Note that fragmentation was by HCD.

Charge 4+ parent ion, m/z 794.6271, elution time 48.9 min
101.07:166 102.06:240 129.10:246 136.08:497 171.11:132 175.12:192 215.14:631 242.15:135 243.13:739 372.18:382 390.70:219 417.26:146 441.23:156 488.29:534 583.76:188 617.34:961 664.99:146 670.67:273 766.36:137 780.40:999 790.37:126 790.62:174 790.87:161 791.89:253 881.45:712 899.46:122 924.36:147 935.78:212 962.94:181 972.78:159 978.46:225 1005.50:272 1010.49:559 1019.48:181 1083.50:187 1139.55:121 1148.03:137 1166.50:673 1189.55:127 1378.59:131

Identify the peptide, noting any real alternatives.
LEEMGFKDTDPDSKPFSLQETYEAKRN (confidence 0.99)

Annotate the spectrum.
101.07 immonium Q
102.06 immonium E
136.08 immonium Y
215.14 a2
242.15 LQ internal
243.13 b2
372.18 b3
390.70 y6²⁺
417.26 y3
441.23 y7²⁺
488.29 y4
583.76 b10²⁺
617.34 y5
670.67 y17³⁺
766.36 y26⁴⁺
780.40 y6
790.37 prec-NH3⁴⁺
790.62 prec-NH3⁴⁺+i
790.87 prec-NH3⁴⁺+2i
791.89 y13²⁺
881.45 y7
899.46 y15²⁺
962.94 b17²⁺
978.46 y25³⁺
1005.50 y17²⁺
1010.49 y8
1019.48 b18²⁺
1083.50 b19²⁺
1148.03 b20²⁺
1166.50 b10
1189.55 b21-H2O²⁺
1378.59 b12